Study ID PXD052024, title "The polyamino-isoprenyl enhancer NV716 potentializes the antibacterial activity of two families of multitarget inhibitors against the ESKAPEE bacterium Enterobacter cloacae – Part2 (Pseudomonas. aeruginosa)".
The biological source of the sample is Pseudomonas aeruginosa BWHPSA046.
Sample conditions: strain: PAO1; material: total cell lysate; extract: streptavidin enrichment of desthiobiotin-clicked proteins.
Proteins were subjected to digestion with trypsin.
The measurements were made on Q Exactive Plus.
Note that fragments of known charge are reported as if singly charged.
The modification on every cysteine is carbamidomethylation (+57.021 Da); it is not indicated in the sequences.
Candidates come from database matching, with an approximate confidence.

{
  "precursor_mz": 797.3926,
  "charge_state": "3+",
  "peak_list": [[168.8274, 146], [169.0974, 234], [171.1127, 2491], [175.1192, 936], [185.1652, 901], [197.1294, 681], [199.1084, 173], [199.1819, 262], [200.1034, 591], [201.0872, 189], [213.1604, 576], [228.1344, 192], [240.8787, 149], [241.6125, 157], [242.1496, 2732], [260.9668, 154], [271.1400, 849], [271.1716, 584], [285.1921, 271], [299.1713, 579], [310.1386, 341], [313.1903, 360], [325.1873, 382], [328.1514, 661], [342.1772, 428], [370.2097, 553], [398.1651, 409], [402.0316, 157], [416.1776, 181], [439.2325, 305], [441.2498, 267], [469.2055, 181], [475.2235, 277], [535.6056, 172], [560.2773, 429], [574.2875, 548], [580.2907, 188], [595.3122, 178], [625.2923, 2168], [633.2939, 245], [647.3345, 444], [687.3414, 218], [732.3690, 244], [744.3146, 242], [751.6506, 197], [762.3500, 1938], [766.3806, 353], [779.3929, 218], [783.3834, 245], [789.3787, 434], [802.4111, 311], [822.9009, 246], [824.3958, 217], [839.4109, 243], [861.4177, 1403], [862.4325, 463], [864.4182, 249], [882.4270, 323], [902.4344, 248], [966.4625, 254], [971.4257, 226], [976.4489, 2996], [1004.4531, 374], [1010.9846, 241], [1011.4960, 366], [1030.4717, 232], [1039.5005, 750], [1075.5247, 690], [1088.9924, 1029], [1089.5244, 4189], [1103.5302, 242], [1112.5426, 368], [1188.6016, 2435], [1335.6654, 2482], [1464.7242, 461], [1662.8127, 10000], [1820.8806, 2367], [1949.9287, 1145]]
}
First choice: VAAAGAEGTPTEFVIDVHGETYR
Assignment confidence: secure
Modifications: none
Precursor error: +0.4 ppm
Matched intensity: 78%
Cleavages seen: 19 of 22
Termini: one end was not made by the enzyme
Peak identities:
m/z 171.1127: b2
m/z 175.1192: y1
m/z 185.1652: VI-CO internal
m/z 199.1084: TP internal
m/z 200.1034: AAG internal
m/z 201.0872: AE internal
m/z 213.1604: VI internal
m/z 242.1496: b3
m/z 271.1400: AAAG internal
m/z 285.1921: a4
m/z 310.1386: PTE-H2O internal
m/z 313.1903: b4
m/z 328.1514: PTE internal
m/z 370.2097: b5
m/z 439.2325: y3
m/z 441.2498: b6
m/z 574.2875: PTEFV internal
m/z 625.2923: y5
m/z 762.3500: y6
m/z 783.3834: y13²⁺
m/z 822.9009: y14-H2O²⁺
m/z 861.4177: y7
m/z 882.4270: y15²⁺
m/z 902.4344: y16-NH3²⁺
m/z 966.4625: y17-H2O²⁺
m/z 976.4489: y8
m/z 1010.9846: y18²⁺
m/z 1030.4717: y19-H2O²⁺
m/z 1039.5005: y19²⁺
m/z 1089.5244: y9
m/z 1188.6016: y10
m/z 1335.6654: y11
m/z 1464.7242: y12
m/z 1662.8127: y14
m/z 1820.8806: y16
m/z 1949.9287: y17